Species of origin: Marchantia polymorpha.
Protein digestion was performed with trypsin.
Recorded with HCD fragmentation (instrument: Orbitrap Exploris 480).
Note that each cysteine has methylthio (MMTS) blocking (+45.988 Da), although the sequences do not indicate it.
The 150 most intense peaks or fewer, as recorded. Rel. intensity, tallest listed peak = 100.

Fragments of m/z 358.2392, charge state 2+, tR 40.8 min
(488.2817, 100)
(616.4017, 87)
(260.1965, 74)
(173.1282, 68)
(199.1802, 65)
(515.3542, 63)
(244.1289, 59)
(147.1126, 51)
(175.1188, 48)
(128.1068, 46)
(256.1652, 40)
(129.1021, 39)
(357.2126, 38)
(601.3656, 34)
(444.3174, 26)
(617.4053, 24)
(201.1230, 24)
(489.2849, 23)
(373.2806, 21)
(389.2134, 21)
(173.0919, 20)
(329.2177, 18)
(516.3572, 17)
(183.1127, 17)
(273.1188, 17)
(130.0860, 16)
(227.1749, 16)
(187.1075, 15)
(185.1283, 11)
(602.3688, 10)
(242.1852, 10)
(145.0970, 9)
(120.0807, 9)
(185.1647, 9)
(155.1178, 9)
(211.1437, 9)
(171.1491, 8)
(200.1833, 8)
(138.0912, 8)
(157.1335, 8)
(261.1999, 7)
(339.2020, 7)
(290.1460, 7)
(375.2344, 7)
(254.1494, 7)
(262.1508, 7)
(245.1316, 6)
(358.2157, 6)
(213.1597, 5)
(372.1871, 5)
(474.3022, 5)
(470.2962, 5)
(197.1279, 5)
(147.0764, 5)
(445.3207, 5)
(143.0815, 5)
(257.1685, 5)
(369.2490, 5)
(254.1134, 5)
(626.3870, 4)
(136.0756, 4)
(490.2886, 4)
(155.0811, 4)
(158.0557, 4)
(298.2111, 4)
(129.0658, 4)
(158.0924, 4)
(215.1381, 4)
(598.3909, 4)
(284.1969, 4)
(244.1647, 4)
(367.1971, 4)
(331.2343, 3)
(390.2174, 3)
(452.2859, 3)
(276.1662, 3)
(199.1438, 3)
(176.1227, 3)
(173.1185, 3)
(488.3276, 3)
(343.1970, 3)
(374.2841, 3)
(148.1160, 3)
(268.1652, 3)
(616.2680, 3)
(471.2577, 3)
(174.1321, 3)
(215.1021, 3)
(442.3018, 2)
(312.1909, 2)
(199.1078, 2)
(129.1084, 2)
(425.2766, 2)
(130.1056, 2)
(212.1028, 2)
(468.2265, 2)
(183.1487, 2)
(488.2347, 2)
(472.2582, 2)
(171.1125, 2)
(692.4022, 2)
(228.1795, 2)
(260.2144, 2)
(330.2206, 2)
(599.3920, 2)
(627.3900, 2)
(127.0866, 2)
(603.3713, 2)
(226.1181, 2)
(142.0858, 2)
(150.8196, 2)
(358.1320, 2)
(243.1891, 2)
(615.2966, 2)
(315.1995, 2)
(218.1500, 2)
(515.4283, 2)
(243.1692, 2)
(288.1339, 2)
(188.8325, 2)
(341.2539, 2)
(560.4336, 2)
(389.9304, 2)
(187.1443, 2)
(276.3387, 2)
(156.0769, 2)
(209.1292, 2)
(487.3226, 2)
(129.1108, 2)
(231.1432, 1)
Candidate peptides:
  VTAAILK [0.99]
Monoisotopic mass: 714.4640 Da | Mass error: -0.2 ppm | Share of listed intensity explained: 50% | Cleavages seen: 6 of 6 | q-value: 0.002 | Observed mass: 714.464 Da | Residues the ladder does not order: none
Fragment assignments: y1-H2O (129.1021), y1-NH3 (130.0860), y1 (147.1126), y1 isotope (148.1160), a2 (173.1282), a2 isotope (174.1321), b2-H2O (183.1127), b2 (201.1230), int TAA-H2O (226.1181), y2-H2O (242.1852), y2-NH3 (243.1692), y2-H2O isotope (243.1891), int TAA (244.1289), a3 (244.1647), int TAA isotope (245.1316), b3-H2O (254.1494), int AAI (256.1652), int AAI isotope (257.1685), y2 (260.1965), y2 isotope (261.1999), int AIL (298.2111), a4 (315.1995), b4 (343.1970), int TAAI (357.2126), int TAAI isotope (358.2157), int AAIL (369.2490), y3 (373.2806), y3 isotope (374.2841), y4 (444.3174), y4 isotope (445.3207), y5 (515.3542), y5 isotope (516.3572), y6-H2O (598.3909), y6-H2O isotope (599.3920), y6 (616.4017), y6 isotope (617.4053)